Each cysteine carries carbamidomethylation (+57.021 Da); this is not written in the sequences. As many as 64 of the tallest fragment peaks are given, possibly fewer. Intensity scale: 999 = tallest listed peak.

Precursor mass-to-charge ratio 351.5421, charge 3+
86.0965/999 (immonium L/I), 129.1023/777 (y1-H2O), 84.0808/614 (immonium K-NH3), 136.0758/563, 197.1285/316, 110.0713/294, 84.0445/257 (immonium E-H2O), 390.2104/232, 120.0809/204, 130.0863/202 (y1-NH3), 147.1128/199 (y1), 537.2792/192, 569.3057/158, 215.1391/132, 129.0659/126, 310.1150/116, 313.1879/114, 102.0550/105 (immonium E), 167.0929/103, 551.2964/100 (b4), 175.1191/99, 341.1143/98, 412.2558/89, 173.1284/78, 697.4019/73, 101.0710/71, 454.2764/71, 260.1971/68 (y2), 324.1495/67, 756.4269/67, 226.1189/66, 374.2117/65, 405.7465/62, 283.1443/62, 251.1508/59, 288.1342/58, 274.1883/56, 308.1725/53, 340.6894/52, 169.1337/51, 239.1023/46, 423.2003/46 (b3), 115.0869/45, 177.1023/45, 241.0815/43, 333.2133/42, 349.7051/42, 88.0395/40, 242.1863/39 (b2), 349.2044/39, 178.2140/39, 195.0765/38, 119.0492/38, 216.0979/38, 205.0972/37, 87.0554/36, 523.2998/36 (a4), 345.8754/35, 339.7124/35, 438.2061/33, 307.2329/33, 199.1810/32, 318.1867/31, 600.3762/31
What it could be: {"KIT(+79.97)KIEIK": "very strong, 99%"}
Mods: phosphorylation on T3 | Elemental formula: C45H86N11O15P | Calculated mass: 1051.6042 Da | Share of listed intensity explained: 43% | Residues whose order the peaks leave open: K1-I2, I5-E6

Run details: The sample comes from Borreliella burgdorferi. Sample details: run type: fraction series; strain: B31-5A4; extract: total proteome, high pH reversed-phase fractionation; fraction: fraction 11.